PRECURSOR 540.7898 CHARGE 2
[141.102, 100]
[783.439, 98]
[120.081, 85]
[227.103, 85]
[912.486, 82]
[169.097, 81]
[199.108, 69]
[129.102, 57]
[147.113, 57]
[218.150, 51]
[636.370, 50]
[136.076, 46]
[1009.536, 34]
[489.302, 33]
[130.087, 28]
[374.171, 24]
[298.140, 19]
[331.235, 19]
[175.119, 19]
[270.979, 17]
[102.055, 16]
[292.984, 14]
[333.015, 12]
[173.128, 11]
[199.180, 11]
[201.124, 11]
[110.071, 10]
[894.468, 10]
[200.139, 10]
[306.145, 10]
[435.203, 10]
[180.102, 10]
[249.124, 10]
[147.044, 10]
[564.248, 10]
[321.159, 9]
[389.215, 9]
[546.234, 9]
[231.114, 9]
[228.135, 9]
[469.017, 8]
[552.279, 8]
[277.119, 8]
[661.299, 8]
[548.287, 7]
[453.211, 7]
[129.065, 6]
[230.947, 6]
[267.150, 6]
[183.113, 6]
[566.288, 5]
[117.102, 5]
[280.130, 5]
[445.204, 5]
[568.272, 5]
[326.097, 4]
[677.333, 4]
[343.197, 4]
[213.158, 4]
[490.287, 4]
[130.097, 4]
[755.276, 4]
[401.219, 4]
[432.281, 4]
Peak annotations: 147.113 y1, 218.150 y2, 331.235 y3, 432.281 y4, 489.302 y5, 636.370 y6, 783.439 y7, 912.486 y8, 1009.536 y9, 169.097 b2, 298.140 b3, 445.204 b4, 129.102 y1-H2O, 130.087 y1-NH3, 200.139 y2-H2O, 201.124 y2-NH3, 894.468 y8-H2O, 280.130 b3-H2O, 141.102 a2, 199.108 int(PE-CO), 227.103 int(PE), 249.124 int(EF-CO), 277.119 int(EF), 306.145 int(FGT), 343.197 int(GTIA), 374.171 int(PEF), 453.211 int(FFGT), 102.055 immonium E, 120.081 immonium F
Peptide call: APEFFGTIAK
Assignment confidence: 99%
Alternative assignments: none found
Modifications: none
Molecular formula: C52H77N11O14
Precursor error: -0.1 ppm
Explained intensity: 77%
Bond coverage: 9 of 9
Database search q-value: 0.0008
Source protein: Glucose-6-phosphate 1-dehydrogenase (zwf, P54547)
Protein positions: 120-129
Organism: Bacillus subtilis
Observed mass: 1079.565 Da
Peptide ends: one end was not made by the enzyme

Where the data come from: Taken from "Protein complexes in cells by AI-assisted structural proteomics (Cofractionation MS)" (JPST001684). Species of origin: Bacillus subtilis subsp. subtilis str. 168. Conditions of this sample: strain: 168. Proteins were proteolysed with trypsin. Instrument for these spectra: Q Exactive.